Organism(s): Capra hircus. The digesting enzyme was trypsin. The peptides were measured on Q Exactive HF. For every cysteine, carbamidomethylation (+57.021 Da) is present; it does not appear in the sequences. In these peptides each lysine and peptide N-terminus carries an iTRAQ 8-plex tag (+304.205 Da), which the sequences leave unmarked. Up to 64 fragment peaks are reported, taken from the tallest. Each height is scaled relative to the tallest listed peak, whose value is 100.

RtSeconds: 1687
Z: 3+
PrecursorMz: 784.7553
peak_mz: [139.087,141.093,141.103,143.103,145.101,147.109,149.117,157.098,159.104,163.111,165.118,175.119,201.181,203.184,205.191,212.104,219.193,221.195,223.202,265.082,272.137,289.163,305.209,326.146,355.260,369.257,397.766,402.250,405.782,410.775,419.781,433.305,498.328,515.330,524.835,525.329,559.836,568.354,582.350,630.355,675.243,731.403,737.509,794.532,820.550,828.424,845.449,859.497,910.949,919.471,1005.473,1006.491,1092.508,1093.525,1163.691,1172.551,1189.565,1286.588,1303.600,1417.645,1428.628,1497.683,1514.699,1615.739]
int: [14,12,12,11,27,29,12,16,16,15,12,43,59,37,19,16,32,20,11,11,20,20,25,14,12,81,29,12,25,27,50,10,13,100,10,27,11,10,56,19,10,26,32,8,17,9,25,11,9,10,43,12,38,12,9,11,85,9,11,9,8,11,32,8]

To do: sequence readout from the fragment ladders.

The precursor ion (m/z 784.7553, charge 3+) has a neutral mass of 2351.244 Da.

y series read C-terminus first; origin at water plus a proton (19.018):
y1 175.119: +156.101 = R
y2 289.163: +114.044 = N
y3 402.250: +113.087 = L/I
y4 515.330: +113.080 = L/I
y5 630.355: +115.025 = D
y6 731.403: +101.048 = T
y7 845.449: +114.046 = N
y8 1005.473: +160.024 = C(+57.02)
y9 1092.508: +87.035 = S
y10 1189.565: +97.057 = P
y11 1303.600: +114.035 = N
y12 1417.645: +114.045 = N
y13 1514.699: +97.054 = P
y14 1615.739: +101.040 = T
From the final y ion to the full peptide (MH+): 736.51 = K(+304.21) with the terminal +304.21

b ladder from the N-terminus, baseline proton = 1.007:
b1 737.509: +736.502 = K(+304.21) with the terminal +304.21
b ion 1163.691: +426.182 = unidentified residues

The peptide in the match is KTPNNPSCNTDLINR, at 2351.248 Da by calculation. The masses do not tell L from I, so that choice is not read from the ladders.

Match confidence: very strong, 99%
Identified fragments:
| m/z | ion |
|---|---|
| 175.119 | y1 |
| 212.104 | int(PN) |
| 272.137 | y2-NH3 |
| 289.163 | y2 |
| 326.146 | int(PNN) |
| 369.257 | b1++ |
| 402.250 | y3 |
| 410.775 | b2-H2O++ |
| 419.781 | b2++ |
| 515.330 | y4 |
| 525.329 | b4++ |
| 582.350 | b5++ |
| 630.355 | y5 |
| 675.243 | int(PSCNTD) |
| 731.403 | y6 |
| 737.509 | b1 |
| 820.550 | b2-H2O |
| 828.424 | y7-NH3 |
| 845.449 | y7 |
| 910.949 | b11-NH3++ |
| 919.471 | b11++ |
| 1005.473 | y8 |
| 1092.508 | y9 |
| 1163.691 | b5 |
| 1172.551 | y10-NH3 |
| 1189.565 | y10 |
| 1286.588 | y11-NH3 |
| 1303.600 | y11 |
| 1417.645 | y12 |
| 1497.683 | y13-NH3 |
| 1514.699 | y13 |
| 1615.739 | y14 |